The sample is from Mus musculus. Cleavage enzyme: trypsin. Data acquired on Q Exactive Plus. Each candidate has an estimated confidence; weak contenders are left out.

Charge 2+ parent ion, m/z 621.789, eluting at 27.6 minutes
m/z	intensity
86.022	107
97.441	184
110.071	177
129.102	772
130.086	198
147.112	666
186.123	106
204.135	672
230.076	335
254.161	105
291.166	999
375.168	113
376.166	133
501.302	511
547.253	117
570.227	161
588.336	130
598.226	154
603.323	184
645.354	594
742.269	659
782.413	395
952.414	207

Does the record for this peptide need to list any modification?
The answer is no.

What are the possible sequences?
* DNSGSHGSPISGK, almost certain, 99%

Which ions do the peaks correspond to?
147.11 is y1, 204.14 is y2, 291.17 is y3, 501.30 is y5, 588.34 is y6, 645.35 is y7, 782.41 is y8, 230.08 is b2, 598.23 is b6, 742.27 is b8, 952.41 is b10, 129.10 is y1-H2O, 130.09 is y1-NH3, 186.12 is y2-H2O, 570.23 is a6, 110.07 is immonium H

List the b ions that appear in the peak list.
b2, b6, b8 and b10.

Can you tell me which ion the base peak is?
Ion y3 is the peak at m/z 291.166: the last 3 residues (SGK), charge 1+.

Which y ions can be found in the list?
y1, y2, y3, y5, y6, y7 and y8.

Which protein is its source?
Phytanoyl-CoA hydroxylase-interacting protein-like (Phyhipl, Q8BGT8), residues 211 to 223.